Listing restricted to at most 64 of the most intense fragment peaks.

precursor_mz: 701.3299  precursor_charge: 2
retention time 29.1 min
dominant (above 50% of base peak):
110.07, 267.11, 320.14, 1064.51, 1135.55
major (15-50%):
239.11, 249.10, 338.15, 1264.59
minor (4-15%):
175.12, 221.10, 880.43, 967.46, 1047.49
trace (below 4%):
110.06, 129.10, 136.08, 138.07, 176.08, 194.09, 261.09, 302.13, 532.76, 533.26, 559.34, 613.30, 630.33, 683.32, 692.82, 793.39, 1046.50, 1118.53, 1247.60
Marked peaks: 175.12: y1 +R, 630.33: y5, 793.39: y6 +Y, 880.43: y7 +S, 967.46: y8 +S, 1064.51: y9 +P, 532.76: y9²⁺, 1135.55: y10 +A, 1264.59: y11 +E, 267.11: b2 +HE, 338.15: b3 +A, 613.30: y5-NH3, 1046.50: y9-H2O, 1047.49: y9-NH3, 1118.53: y10-NH3, 249.10: b2-H2O, 320.14: b3-H2O, 239.11: a2, 110.07: immonium H, 136.08: immonium Y
Possible identities:
  HEAPSSYNLNNR, confident
Mods: none; Monoisotopic mass: 1400.6433 Da; Matched intensity: 94%; Bonds covered: 8 of 11; Observed mass: 1400.645 Da; Cleavage: one end was not made by the enzyme; Order not fixed by the main ion series: N8-N11

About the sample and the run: Organism: Solanum lycopersicum. Recorded for this sample: strain: Micro-Tom; material: stamens from 10 mm floral buds. The proteins had been digested by trypsin. For these measurements the instrument was Q Exactive.